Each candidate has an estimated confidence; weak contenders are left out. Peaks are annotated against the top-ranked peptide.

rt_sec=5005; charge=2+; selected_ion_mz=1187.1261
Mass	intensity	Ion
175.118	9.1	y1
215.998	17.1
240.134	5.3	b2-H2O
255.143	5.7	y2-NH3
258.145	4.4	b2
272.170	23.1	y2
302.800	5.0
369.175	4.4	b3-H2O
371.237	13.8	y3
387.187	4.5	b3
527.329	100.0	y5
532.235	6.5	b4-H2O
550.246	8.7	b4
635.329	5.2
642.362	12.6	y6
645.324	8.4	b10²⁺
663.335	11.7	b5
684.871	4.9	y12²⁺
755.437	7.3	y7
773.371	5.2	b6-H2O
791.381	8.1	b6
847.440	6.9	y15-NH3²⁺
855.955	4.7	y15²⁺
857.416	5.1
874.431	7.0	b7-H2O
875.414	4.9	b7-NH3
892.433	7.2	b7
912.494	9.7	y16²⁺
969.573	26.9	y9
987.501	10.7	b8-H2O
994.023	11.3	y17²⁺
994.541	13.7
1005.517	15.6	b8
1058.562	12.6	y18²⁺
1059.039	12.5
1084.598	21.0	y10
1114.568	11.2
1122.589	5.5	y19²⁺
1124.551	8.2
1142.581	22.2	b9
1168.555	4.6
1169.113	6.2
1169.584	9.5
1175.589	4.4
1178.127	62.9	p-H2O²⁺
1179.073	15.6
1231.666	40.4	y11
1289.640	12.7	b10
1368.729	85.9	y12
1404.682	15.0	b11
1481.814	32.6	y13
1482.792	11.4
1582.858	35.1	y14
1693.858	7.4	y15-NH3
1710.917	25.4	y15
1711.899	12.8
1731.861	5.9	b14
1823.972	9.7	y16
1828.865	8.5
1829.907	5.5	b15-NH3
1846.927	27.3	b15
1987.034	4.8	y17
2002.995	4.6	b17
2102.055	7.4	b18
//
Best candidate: EKEYLQTLHFDTLLDGVVPR (confidence 99%)
Mods: none; Calculated monoisotopic mass: 2372.2376 Da; Precursor mass error: +0.0 ppm; Intensity explained: 84%; Cleavages seen: 17 of 19; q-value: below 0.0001; Observed mass: 2372.238 Da

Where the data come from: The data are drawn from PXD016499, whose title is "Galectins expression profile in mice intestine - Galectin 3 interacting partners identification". Sample species: Mus musculus. Recorded for this sample: strain: C57BL/6; material: jejunum enterocytes. Proteins were proteolysed with trypsin. The fragmentation method was HCD.